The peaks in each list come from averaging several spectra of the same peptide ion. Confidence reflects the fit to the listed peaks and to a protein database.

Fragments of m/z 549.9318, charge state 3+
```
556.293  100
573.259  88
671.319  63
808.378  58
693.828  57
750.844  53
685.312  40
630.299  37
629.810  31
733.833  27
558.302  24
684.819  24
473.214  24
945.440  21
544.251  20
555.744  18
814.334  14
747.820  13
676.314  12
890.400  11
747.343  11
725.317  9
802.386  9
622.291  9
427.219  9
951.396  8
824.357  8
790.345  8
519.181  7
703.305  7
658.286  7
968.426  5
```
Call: FNQLAEHHN[Deamidated]HMLR, firm
Modifications: deamidation on N9
Elemental formula: C71H106N24O20S
Explained intensity: 68%
Fragment matches:
```
556.293  100 [y4]
573.259  88 [y9++]
671.319  63 [y5]
808.378  58 [y6]
693.828  57 [y11++]
750.844  53 [y12++]
685.312  40 [b6-H2O]
630.299  37 [unknown]
629.810  31 [unknown]
733.833  27 [unknown]
558.302  24 [unknown]
684.819  24 [y11-H2O++]
473.214  24 [y7++]
945.440  21 [y7]
544.251  20 [precursor-NH3+++]
555.744  18 [unknown]
814.334  14 [unknown]
747.820  13 [unknown]
676.314  12 [unknown]
890.400  11 [unknown]
747.343  11 [unknown]
725.317  9 [unknown]
802.386  9 [unknown]
622.291  9 [unknown]
427.219  9 [internal NQLA]
951.396  8 [unknown]
824.357  8 [unknown]
790.345  8 [unknown]
519.181  7 [internal EHHN[Deamidated]]
703.305  7 [unknown]
658.286  7 [unknown]
968.426  5 [unknown]
```

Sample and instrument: The sample under study is from Zea mays. Fragmentation was carried out by CID.